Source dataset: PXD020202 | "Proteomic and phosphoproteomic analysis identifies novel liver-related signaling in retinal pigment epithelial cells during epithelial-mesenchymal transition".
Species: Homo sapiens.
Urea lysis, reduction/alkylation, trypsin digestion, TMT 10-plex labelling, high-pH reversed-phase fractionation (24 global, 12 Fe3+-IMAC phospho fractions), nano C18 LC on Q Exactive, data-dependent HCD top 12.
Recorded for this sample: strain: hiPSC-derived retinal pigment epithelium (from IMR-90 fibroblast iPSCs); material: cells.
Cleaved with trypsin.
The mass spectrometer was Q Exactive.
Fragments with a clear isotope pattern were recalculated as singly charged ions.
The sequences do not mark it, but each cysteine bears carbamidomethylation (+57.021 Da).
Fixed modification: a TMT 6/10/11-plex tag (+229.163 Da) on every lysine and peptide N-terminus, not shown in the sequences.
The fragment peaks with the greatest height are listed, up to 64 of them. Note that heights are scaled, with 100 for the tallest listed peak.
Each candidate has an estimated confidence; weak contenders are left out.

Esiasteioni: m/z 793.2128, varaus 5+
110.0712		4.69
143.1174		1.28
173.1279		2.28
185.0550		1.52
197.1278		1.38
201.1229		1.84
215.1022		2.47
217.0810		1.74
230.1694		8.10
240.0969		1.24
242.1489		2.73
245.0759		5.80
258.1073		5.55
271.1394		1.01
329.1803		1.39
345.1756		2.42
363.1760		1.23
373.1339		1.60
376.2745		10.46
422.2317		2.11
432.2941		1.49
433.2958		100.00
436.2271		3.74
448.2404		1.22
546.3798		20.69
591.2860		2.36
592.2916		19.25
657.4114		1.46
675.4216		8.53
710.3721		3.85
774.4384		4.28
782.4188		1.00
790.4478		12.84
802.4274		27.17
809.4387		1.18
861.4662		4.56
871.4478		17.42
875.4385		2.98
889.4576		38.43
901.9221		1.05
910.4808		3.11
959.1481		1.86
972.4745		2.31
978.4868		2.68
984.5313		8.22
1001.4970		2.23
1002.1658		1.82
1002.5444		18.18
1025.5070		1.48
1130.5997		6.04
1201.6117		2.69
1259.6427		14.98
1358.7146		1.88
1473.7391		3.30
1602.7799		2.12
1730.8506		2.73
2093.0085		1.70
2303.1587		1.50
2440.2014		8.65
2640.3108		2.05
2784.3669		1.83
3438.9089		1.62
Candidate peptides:
1) W[+31.9898]SGPLSLQEVDEQPQHPLHVTYAGAAVDELGK	very likely
Mods: dioxidation on W1; Chemical formula: C171[13C]8H275N43[15N]2O56; Monoisotopic mass: 3961.0263 Da; Cleavages seen: 21 of 31; Neutral mass: 3961.028 Da
What each peak is:
* 433.30 = y2
* 889.46 = b6
* 802.43 = b5
* 546.38 = y3
* 592.29 = b3
* 1002.54 = b7
* 871.45 = b6-H2O
* 1259.64 = b9
* 790.45 = y5
* 376.27 = y1
* 2440.20 = b19
* 675.42 = y4
* 984.53 = b7-H2O
* 230.17 = intact tag
* 1130.60 = b8
* 245.08 = internal DE
* 258.11 = internal QE
* 110.07 = immonium H
* 861.47 = a6
* 710.37 = internal PQHPLH
* 1473.74 = b11
* 1730.85 = b13
* 242.15 = internal LQ
* 215.10 = internal VD
* 173.13 = internal LS-CO
* 1001.50 = b25+++
* 1602.78 = b12
* 2640.31 = b21
* 1358.71 = b10
* 201.12 = internal LS
* 217.08 = internal DE-CO
* 2093.01 = b16
* 373.13 = internal DEQ
* 2303.16 = b18
* 657.41 = y4-H2O
* 329.18 = internal SLQ
* 240.10 = internal QE-H2O
* 363.18 = internal PQH
* 448.24 = b1
* 271.14 = internal AGAA